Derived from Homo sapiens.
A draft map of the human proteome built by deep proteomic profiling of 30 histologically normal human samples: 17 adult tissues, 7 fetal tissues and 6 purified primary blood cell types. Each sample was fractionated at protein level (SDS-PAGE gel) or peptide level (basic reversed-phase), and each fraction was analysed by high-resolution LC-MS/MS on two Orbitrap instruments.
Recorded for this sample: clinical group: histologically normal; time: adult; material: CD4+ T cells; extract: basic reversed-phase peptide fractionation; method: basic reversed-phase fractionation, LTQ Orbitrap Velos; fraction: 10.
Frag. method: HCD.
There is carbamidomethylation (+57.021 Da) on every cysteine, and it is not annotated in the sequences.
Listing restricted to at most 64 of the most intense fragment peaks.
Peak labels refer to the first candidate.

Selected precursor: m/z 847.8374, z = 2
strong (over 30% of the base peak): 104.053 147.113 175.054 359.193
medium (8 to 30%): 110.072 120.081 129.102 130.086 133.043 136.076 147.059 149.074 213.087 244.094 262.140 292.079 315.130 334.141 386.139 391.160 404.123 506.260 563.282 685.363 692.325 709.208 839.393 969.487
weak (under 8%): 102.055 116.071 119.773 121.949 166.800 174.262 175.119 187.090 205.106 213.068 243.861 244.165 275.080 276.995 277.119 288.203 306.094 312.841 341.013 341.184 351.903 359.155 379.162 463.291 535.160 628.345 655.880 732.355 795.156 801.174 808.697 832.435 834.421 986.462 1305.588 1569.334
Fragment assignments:
ion	m/z
y1 +K	147.113
y2 +D	262.140
y3 +P	359.193
y4 +F	506.260
y5 +G	563.282
y6 +E	692.325
y7 +F	839.393
y8 +F	986.462
b1 +[Carbamyl]-M	175.054
b2 +M	306.094
b5 +CNE	709.208
y1-H2O	129.102
y1-NH3	130.086
y3-H2O	341.184
a1	147.059
internal-PD	213.087
internal-NE	244.094
internal-CN	275.080
internal-EF	277.119
internal-MC	292.079
internal-FEG	334.141
internal-NEF	391.160
internal-CNE	404.123
imm. E	102.055
imm. M	104.053
imm. F	120.081
imm. C(cam)	133.043
Best hit: [Carbamyl]-MMCNEFFEGFPDK (99%)
Calculated monoisotopic mass: 1693.6575 Da
Precursor mass error: +1.6 ppm
Backbone bonds with an ion: 10 of 12
Organism: Homo sapiens
Neutral mass: 1693.660 Da
Residues the ladder does not order: C3-E5